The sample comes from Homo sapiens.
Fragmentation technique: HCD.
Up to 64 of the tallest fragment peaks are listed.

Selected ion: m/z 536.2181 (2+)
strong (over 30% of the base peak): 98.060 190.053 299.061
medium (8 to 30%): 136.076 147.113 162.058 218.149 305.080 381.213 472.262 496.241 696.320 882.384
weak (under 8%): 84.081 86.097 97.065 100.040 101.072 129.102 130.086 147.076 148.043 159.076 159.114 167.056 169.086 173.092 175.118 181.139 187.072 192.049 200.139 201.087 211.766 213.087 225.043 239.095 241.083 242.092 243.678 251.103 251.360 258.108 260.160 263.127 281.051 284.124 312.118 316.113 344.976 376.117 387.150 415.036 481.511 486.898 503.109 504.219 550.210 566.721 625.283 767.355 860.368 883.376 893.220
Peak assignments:
84.08 immonium K-NH3
129.10 y1-H2O
130.09 y1-NH3
136.08 immonium Y
147.11 y1
159.08 int DA-CO
162.06 a1
173.09 int AE-CO
187.07 int DA
190.05 b1
200.14 y2-H2O
201.09 int AE
218.15 y2
241.08 b2-CH4SO
258.11 int DAA
305.08 b2
312.12 b3-CH4SO
316.11 int AED
376.12 b3
381.21 y3
387.15 int DAAE
496.24 y4
504.22 parent-CH4SO(2+)
625.28 y5
696.32 y6
767.36 y7
882.38 y8
Interpretation: (+42.01)-M(+15.99)DAAEDYAK
Estimated probability: 0.99
Molecular formula: C44H66N10O19S
Mass error: -0.9 ppm
Explained intensity: 60%
Neutral mass: 1070.422 Da